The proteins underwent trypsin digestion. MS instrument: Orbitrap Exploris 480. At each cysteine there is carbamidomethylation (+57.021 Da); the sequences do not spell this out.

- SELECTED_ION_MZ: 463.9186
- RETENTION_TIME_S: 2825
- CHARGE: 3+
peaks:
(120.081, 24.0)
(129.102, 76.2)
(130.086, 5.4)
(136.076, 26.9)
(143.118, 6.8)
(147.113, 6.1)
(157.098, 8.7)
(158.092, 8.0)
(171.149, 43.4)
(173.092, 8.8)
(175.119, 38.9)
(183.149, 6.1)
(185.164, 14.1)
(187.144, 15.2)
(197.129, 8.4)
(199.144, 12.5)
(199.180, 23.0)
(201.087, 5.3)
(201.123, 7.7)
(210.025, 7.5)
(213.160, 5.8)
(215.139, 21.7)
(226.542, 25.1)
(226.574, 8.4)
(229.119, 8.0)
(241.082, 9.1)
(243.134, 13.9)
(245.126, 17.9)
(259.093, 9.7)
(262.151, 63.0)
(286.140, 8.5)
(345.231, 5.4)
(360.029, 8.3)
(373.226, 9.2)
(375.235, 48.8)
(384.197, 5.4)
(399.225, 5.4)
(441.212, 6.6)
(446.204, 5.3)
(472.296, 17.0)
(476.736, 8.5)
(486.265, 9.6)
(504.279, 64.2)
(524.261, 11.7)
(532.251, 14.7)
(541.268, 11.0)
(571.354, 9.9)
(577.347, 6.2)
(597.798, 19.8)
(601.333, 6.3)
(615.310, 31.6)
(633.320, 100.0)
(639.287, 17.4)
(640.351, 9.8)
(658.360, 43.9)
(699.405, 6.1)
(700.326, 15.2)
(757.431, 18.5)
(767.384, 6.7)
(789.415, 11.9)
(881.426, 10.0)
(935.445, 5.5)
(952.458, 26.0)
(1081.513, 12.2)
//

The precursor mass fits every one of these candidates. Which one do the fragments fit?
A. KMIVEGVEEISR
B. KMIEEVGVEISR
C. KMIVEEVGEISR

The answer is A.

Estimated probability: 0.99
Annotation: 129.102: internal GV-CO, 157.098: internal GV, 158.092: y1-NH3, 175.119: y1, 185.164: internal IV-CO, 201.123: internal IS, 213.160: internal IV, 215.139: internal EI-CO, 229.119: internal VE, 241.082: internal EE-H2O, 243.134: internal EI, 245.126: y2-NH3, 259.093: internal EE, 262.151: y2, 286.140: internal VEG, 345.231: a3, 373.226: b3, 375.235: y3, 399.225: internal IVEG, 472.296: b4, 486.265: y4-H2O, 504.279: y4, 601.333: b5, 615.310: y5-H2O, 633.320: y5, 640.351: b6-H2O, 658.360: b6, 757.431: b7, 789.415: y7
Likely co-fragmented peptide: VVLEANKDYWR (3+), giving 199.144: b2, 524.261: y3, 639.287: y4, 767.384: y5, 881.426: y6, 952.458: y7, 1081.513: y8